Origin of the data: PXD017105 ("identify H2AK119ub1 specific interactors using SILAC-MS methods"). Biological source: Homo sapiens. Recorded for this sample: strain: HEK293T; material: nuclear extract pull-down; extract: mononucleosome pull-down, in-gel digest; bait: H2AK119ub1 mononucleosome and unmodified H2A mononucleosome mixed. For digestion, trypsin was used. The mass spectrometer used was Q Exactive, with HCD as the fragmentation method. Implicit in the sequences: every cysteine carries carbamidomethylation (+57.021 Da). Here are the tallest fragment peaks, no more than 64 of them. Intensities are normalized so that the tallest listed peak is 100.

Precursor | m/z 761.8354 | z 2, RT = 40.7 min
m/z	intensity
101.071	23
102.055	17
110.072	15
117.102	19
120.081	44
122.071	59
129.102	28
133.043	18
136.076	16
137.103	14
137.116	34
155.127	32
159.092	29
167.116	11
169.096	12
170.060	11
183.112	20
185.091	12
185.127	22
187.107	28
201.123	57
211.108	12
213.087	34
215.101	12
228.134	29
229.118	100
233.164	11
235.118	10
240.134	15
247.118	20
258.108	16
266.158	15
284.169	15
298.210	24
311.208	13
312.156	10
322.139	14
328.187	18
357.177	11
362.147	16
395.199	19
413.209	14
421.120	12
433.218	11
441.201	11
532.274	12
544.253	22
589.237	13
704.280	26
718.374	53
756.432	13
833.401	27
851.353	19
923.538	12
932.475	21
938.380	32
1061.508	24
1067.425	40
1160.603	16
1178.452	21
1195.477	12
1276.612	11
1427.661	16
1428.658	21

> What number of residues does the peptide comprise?
A total of 12 residues.

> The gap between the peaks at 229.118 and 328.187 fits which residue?
The match is valine (V): gap 99.069, residue mass 99.068.

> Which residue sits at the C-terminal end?
K, lysine.

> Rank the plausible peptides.
  IDVQESFCMEEK[+8.0142] (0.99)

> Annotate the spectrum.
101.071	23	imm(Q)
102.055	17	imm(E)
110.072	15	none
117.102	19	none
120.081	44	imm(F)
122.071	59	none
129.102	28	none
133.043	18	imm(C(cam))
136.076	16	none
137.103	14	none
137.116	34	y1-18
155.127	32	y1
159.092	29	none
167.116	11	none
169.096	12	none
170.060	11	none
183.112	20	none
185.091	12	none
185.127	22	none
187.107	28	none
201.123	57	a2
211.108	12	b2-18
213.087	34	none
215.101	12	none
228.134	29	none
229.118	100	b2
233.164	11	none
235.118	10	none
240.134	15	none
247.118	20	none
258.108	16	none
266.158	15	y2-18
284.169	15	y2
298.210	24	none
311.208	13	none
312.156	10	none
322.139	14	none
328.187	18	b3
357.177	11	int. VQE
362.147	16	none
395.199	19	y3-18
413.209	14	y3
421.120	12	int. CME
433.218	11	none
441.201	11	none
532.274	12	none
544.253	22	y4
589.237	13	y9-18^2+
704.280	26	y5
718.374	53	none
756.432	13	none
833.401	27	none
851.353	19	y6
923.538	12	none
932.475	21	none
938.380	32	y7
1061.508	24	none
1067.425	40	y8
1160.603	16	none
1178.452	21	y9-17
1195.477	12	y9
1276.612	11	none
1427.661	16	none
1428.658	21	none